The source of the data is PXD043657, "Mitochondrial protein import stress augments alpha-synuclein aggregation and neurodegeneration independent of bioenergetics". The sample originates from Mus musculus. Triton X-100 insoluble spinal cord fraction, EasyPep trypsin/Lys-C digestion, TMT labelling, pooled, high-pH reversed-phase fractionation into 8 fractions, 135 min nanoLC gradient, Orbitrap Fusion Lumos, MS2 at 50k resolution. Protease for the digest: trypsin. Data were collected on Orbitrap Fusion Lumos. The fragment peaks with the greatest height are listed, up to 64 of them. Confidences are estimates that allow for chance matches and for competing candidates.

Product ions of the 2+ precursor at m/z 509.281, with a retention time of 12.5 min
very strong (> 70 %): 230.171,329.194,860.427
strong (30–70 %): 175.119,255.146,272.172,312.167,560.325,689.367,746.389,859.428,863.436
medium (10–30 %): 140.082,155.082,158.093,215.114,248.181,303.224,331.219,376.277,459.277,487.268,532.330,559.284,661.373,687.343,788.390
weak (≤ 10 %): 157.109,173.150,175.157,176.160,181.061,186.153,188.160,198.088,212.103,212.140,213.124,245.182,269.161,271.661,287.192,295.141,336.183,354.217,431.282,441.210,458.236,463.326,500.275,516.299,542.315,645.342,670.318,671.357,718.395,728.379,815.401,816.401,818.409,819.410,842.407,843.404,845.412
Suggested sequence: [TMT6plex]-TQTEGPR
Match confidence: 99%
Other contenders: nothing close
Modified residues: a TMT 6/10/11-plex tag on the N-terminus | Chemical formula: C39[13C]4H73N12[15N]O15 | Share of listed intensity explained: 63% | Bond coverage: 6 of 6 | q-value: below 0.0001 | Protein match: Proline-rich transmembrane protein 2 (Prrt2, E9PUL5) | Location: 20-26 | Measured neutral mass: 1016.547 Da
Annotated peaks:
m/z 175.119: y1
m/z 272.172: y2
m/z 329.194: y3
m/z 458.236: y4
m/z 559.284: y5
m/z 687.343: y6
m/z 331.219: b1
m/z 459.277: b2
m/z 560.325: b3
m/z 689.367: b4
m/z 746.389: b5
m/z 157.109: y1-18
m/z 158.093: y1-17
m/z 255.146: y2-17
m/z 312.167: y3-17
m/z 441.210: y4-17
m/z 670.318: y6-17
m/z 542.315: b3-18
m/z 671.357: b4-18
m/z 728.379: b5-18
m/z 303.224: a1
m/z 431.282: a2
m/z 532.330: a3
m/z 661.373: a4
m/z 718.395: a5
m/z 500.275: parent-18^2
m/z 155.082: int(GP)
m/z 230.171: intact tag